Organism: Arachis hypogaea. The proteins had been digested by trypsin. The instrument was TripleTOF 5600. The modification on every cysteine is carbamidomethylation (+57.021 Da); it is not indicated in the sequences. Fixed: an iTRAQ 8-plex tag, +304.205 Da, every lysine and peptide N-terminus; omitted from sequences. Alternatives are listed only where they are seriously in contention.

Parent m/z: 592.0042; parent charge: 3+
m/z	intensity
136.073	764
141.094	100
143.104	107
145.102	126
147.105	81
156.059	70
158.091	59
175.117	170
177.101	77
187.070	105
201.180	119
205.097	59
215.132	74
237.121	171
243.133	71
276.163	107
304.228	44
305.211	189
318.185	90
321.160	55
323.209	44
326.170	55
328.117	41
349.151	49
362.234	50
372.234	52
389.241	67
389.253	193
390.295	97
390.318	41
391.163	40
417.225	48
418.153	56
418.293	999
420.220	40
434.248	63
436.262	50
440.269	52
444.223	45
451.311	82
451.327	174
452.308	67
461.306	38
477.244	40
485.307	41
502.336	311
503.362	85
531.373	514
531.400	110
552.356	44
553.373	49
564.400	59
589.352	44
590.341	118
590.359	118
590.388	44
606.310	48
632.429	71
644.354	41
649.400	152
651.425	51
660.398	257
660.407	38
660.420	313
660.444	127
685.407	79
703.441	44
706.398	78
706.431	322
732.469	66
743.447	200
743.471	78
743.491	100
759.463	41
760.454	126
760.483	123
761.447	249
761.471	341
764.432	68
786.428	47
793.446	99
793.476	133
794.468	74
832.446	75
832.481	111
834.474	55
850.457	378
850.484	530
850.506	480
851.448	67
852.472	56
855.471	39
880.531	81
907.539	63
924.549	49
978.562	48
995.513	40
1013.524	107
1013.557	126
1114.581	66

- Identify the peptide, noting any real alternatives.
  ILETYGSGFLITR
Assignment confidence: firm, 99%
Competing matches: nothing close

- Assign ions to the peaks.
  175.117 → y1
276.163 → y2
389.253 → y3
502.336 → y4
649.400 → y5
706.431 → y6
793.446 → y7
850.484 → y8
1013.557 → y9
1114.581 → y10
418.293 → b1
531.373 → b2
660.420 → b3
761.471 → b4
924.549 → b5
158.091 → y1-NH3
485.307 → y4-NH3
832.481 → y8-H2O
417.225 → y8-NH3²⁺
995.513 → y9-H2O
743.471 → b4-H2O
390.295 → a1
632.429 → a3
177.101 → int. GF-CO
205.097 → int. GF
243.133 → int. LE
349.151 → int. GSGF
136.073 → imm(Y)
305.211 → tag ion

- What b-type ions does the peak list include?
  b1, b2, b3, b4 and b5.

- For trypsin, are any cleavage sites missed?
  The peptide contains none.

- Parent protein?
  Aminopeptidase (Ahy_A07g033251, A0A445C8Y0), residues 820 to 832.